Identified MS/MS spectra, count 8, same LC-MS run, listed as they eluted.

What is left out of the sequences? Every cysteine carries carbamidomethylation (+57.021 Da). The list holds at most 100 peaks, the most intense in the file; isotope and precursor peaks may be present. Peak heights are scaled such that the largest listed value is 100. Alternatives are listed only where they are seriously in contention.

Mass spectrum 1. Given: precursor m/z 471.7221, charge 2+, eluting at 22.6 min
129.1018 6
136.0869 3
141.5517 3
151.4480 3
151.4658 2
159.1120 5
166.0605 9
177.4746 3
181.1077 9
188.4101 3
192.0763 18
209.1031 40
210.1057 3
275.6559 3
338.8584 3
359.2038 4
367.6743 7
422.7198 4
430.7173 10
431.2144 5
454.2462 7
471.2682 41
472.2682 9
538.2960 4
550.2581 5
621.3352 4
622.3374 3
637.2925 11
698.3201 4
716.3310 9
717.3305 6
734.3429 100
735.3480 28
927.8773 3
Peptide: AHPSSGGSSR
Assignment confidence: 90%
Precursor error: -2.0 ppm
Peak assignments: a2 at 181.11, b2 at 209.10, b2 isotope at 210.11, y8++ at 367.67, y6 at 550.26, y7 at 637.29, y8-H2O at 716.33, y8-H2O isotope at 717.33, y8 at 734.34, y8 isotope at 735.35

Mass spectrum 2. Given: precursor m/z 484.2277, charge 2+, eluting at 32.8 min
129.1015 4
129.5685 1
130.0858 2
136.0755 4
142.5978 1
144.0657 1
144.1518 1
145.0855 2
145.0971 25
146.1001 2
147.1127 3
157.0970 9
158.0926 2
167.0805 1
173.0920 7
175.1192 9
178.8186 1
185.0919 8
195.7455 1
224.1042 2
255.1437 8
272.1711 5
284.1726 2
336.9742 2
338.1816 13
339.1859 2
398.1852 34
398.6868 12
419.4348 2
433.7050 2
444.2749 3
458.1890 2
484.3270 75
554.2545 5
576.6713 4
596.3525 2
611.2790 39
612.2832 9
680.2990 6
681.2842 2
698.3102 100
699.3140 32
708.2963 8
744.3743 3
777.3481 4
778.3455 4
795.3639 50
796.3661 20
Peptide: TAPSGSEYR
Assignment confidence: 99%
Precursor error: +0.2 ppm
Peak assignments: Y immonium at 136.08, a2 at 145.10, a2 isotope at 146.10, int. PS-CO at 157.10, y1-NH3 at 158.09, int. PS-H2O at 167.08, b2 at 173.09, y1 at 175.12, int. PS at 185.09, y2 at 338.18, y2 isotope at 339.19, y7++ at 398.19, y7++ isotope at 398.69, y8++ at 433.71, int. PSGSE at 458.19, y4 at 554.25, y5 at 611.28, y5 isotope at 612.28, y6-H2O at 680.30, y6-NH3 at 681.28, y6 at 698.31, y6 isotope at 699.31, y7-H2O at 777.35, y7-H2O isotope at 778.35, y7 at 795.36, y7 isotope at 796.37

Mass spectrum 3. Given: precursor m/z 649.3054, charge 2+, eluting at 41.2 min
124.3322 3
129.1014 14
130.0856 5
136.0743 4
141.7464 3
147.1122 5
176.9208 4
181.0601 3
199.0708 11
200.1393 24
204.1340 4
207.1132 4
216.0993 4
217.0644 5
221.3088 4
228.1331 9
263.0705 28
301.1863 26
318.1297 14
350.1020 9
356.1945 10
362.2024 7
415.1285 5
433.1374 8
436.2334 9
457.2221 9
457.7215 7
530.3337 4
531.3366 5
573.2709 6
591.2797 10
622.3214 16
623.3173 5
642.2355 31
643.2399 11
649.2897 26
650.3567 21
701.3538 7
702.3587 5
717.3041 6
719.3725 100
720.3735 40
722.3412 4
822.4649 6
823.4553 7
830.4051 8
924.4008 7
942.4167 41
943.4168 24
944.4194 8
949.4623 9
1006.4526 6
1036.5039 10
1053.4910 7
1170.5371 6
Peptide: NLQPQGDEDPGK
Assignment confidence: 99%
Precursor error: +1.3 ppm
Peak assignments: y1-H2O at 129.10, y1-NH3 at 130.09, y1 at 147.11, a2 at 200.14, y2 at 204.13, b2 at 228.13, y3 at 301.19, b3 at 356.19, int. PQGDED at 642.24, int. PQGDED isotope at 643.24, y7 at 717.30, y9-H2O at 924.40, y9 at 942.42, y9 isotope at 943.42, y9 2nd isotope at 944.42
Probably mixed in: M[+15.9949]DSTEPPYSQK [z=2] - b2 at 263.07, b3 at 350.10, y3 at 362.20, y5 at 622.32, y6 at 719.37, y8 at 949.46

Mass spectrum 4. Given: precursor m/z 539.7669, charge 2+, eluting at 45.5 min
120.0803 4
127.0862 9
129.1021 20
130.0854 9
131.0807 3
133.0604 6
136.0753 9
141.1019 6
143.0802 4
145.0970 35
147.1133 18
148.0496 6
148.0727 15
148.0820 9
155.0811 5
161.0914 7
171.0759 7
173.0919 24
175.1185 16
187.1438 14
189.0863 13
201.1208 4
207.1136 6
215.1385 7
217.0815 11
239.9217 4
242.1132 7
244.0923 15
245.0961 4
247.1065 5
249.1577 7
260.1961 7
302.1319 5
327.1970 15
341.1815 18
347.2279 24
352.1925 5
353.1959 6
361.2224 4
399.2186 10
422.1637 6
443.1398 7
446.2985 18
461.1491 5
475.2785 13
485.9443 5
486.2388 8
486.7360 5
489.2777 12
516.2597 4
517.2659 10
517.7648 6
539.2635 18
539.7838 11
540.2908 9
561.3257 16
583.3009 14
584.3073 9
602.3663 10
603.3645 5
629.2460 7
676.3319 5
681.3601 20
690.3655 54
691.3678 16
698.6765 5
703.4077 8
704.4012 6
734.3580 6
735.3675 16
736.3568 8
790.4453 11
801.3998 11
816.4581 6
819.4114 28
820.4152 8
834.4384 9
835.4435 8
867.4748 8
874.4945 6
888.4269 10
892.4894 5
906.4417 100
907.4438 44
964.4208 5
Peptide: ATSEEDVSIK
Assignment confidence: 99%
Precursor error: +0.2 ppm
Peak assignments: y1-H2O at 129.10, y1-NH3 at 130.09, a2 at 145.10, y1 at 147.11, b2-H2O at 155.08, int. TS-CO at 161.09, int. TS-H2O at 171.08, b2 at 173.09, int. TS at 189.09, int. SE at 217.08, b3-H2O at 242.11, y2 at 260.20, y3 at 347.23, y4 at 446.30, int. SEED at 461.15, y5 at 561.33, y6 at 690.37, y6 isotope at 691.37, y7-H2O at 801.40, y7 at 819.41, y7 isotope at 820.42, y8-H2O at 888.43, y8 at 906.44, y8 isotope at 907.44

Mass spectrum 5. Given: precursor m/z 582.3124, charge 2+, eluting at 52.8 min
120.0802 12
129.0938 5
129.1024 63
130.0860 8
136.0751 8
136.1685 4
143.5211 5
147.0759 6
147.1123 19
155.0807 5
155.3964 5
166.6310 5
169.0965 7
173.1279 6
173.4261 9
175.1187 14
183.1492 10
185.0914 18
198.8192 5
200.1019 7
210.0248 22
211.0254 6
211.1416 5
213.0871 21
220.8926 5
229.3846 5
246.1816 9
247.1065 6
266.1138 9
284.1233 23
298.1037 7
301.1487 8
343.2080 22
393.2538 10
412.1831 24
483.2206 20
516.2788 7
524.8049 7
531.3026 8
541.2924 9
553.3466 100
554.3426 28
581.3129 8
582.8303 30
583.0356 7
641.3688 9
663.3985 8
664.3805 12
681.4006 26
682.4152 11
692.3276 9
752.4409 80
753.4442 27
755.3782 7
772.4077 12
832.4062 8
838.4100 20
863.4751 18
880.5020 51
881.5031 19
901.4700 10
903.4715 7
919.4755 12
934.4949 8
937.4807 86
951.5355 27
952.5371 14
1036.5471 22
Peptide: DPAQAQPLPAR
Assignment confidence: 99%
Precursor error: +0.7 ppm
Peak assignments: int. PA at 169.10, y1 at 175.12, a2 at 185.09, int. AQ at 200.10, b2 at 213.09, b3-H2O at 266.11, b3 at 284.12, y3 at 343.21, b4 at 412.18, b5 at 483.22, y10-NH3++ at 516.28, y10++ at 524.80, y5 at 553.35, y6-NH3 at 664.38, y6 at 681.40, y7 at 752.44, y7 isotope at 753.44, y8-NH3 at 863.48, y8 at 880.50, y8 isotope at 881.50, y9 at 951.54, y9 isotope at 952.54
Probably mixed in: KVVEQGMFVK [z=2] - y1 at 147.11, y2 at 246.18, y5 at 581.31, b7 at 772.41, y7 at 838.41, b8 at 919.48, y8 at 937.48, y9 at 1036.55

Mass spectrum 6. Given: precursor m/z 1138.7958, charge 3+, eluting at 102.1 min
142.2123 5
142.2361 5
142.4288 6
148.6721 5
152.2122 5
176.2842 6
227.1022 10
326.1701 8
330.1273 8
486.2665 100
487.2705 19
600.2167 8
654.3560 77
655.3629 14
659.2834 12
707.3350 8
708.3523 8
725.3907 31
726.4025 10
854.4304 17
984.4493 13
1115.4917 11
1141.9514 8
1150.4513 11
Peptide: EAELESPEVMPEEEDEDDEDGGEEAPAPGGAGK
Assignment confidence: 90%
Precursor error: -2.4 ppm
Peak assignments: int. PE at 227.10, int. PEV at 326.17, b3 at 330.13, y6 at 486.27, y6 isotope at 487.27, int. PEEED at 600.22, y8 at 654.36, y8 isotope at 655.36, b6 at 659.28, y9 at 725.39, y10 at 854.43, b9 at 984.45, b10 at 1115.49, y23++ at 1150.45

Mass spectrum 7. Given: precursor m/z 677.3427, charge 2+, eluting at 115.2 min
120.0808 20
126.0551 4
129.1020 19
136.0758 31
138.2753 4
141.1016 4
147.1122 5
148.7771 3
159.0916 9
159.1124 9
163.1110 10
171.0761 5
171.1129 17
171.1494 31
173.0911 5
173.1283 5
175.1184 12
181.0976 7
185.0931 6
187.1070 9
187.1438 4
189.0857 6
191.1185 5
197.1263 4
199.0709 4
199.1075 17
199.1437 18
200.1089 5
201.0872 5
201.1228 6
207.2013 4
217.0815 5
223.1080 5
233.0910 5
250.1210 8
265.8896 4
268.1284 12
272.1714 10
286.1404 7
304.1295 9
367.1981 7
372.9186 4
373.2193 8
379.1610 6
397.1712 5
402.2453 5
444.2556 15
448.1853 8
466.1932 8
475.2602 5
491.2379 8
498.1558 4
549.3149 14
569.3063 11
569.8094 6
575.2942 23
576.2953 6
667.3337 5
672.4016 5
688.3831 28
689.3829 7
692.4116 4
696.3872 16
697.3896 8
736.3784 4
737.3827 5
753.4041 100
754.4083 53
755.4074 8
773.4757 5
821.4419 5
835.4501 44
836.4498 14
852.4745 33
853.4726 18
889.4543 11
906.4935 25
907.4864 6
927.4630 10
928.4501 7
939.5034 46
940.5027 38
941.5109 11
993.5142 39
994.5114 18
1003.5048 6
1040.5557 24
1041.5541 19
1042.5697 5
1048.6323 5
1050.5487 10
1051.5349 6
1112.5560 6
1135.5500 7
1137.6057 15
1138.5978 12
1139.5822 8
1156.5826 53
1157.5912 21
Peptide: ESPTSVGFFNLR
Assignment confidence: 99%
Precursor error: -1.2 ppm
Peak assignments: F immonium at 120.08, y1 at 175.12, a2 at 189.09, b2-H2O at 199.07, b2 at 217.08, a3 at 286.14, b4-H2O at 397.17, y3 at 402.25, y4 at 549.31, y10++ at 569.31, y10++ isotope at 569.81, y5 at 696.39, y5 isotope at 697.39, y6-NH3 at 736.38, y6 at 753.40, y6 isotope at 754.41, y6 2nd isotope at 755.41, y7-NH3 at 835.45, y7-NH3 isotope at 836.45, y7 at 852.47, y7 isotope at 853.47, y8 at 939.50, y8 isotope at 940.50, y8 2nd isotope at 941.51, y9 at 1040.56, y9 isotope at 1041.55, y10 at 1137.61

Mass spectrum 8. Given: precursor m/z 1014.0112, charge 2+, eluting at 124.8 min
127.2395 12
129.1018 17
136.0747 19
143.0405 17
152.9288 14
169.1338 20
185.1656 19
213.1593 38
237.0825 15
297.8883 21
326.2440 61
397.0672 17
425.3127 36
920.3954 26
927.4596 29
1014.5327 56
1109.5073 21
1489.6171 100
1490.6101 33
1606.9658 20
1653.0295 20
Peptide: LVLVLPDVEEQSPESCGR
Assignment confidence: 90%
Precursor error: +1.8 ppm
Peak assignments: a2 at 185.17, b2 at 213.16, b3 at 326.24, b4 at 425.31, y8 at 920.40, y13 at 1489.62, y13 isotope at 1490.61

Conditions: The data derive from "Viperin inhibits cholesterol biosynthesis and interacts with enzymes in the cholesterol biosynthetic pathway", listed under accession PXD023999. This sample is of Homo sapiens origin. Sample conditions: strain: HEK293T; material: cells; genotype: 3x-FLAG empty vector; treatment: anti-FLAG pull-down; extract: anti-FLAG immunoprecipitation. The peptides result from digestion with trypsin. Fragmentation was carried out by HCD, with Orbitrap Fusion as the instrument.